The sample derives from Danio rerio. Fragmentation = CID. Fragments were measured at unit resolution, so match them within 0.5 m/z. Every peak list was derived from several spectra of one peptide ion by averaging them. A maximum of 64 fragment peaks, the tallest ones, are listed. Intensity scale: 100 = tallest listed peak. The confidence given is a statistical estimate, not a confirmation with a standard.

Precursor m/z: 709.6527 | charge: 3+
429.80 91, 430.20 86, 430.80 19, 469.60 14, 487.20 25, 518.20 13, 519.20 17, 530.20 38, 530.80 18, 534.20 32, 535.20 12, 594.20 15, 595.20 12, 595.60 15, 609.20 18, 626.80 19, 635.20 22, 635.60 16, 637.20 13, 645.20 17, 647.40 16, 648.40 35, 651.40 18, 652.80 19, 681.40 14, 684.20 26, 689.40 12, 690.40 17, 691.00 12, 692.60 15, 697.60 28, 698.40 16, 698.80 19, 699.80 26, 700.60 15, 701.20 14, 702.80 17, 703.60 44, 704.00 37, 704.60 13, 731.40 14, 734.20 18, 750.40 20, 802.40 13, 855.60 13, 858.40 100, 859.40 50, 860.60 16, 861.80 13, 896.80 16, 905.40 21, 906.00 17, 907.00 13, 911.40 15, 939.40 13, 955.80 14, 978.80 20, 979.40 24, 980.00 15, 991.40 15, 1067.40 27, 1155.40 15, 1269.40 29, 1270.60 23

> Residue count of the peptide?
It contains 20 residues.

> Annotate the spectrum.
y8 at 858.40 | y8++ at 429.80 | y8 13C at 859.40 | prec-H2O+++ at 703.60 | y6 at 648.40 | b10++ at 534.20 | b12 at 1269.40 | b10 at 1067.40 | b12 13C at 1270.60 | b12++ at 635.20 | y17++ at 905.40 | y18++ at 978.80 | y10++ at 530.80 | b6 at 651.40 | y5 at 519.20 | y11++ at 595.60 | y13++ at 681.40 | b16++ at 855.60 | b5-H2O at 518.20

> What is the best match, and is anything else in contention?
1. AVFSMDDTAESDPIETEAAK, probability 0.99

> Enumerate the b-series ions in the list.
b6, b10, b12 and b16.